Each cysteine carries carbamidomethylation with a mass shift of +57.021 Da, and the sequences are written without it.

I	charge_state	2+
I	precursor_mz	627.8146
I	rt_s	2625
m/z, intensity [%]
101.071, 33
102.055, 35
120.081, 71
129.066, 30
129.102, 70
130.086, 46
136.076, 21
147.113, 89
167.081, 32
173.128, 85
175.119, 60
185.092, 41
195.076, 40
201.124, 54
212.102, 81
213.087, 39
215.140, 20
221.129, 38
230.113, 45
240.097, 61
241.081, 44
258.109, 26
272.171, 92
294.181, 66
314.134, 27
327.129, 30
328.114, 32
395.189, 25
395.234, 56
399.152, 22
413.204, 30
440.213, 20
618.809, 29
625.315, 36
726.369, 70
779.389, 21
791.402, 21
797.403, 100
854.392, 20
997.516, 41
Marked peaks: y1+ +K = 147.113, y2+ +F = 294.181, y3+ +T = 395.234, y5+ +TE = 625.315, y6+ +T = 726.369, y7+ +A = 797.403, y9+ +SL = 997.516, b2+ +QE = 258.109, y1-H2O+ = 129.102, y1-NH3+ = 130.086, y7-H2O+ = 779.389, b2-H2O+ = 240.097, b2-NH3+ = 241.081, b3-H2O+ = 327.129, b3-NH3+ = 328.114, b4-H2O+ = 440.213, a1+ = 101.071, a2+ = 230.113, prec-H2O++ = 618.809, internal SL-CO = 173.128, internal SL = 201.124, imm E = 102.055, imm F = 120.081
Top candidate: QESLATTETFK
Conf.: high
Alternatives: -
Mods: none
Bonds covered: 7 of 10
Protein match: Long-chain fatty acid transport protein 3 (SLC27A3, Q5K4L6)
Protein's organism: Homo sapiens

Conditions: Material from Homo sapiens was analysed. Conditions of this sample: material: primary macrophages; treatment: uninfected; time: 6 h; extract: phosphopeptide enrichment (iron affinity); method: Q Exactive positive DDA top10 HCD, 110 min gradient. Fragmentation used: HCD.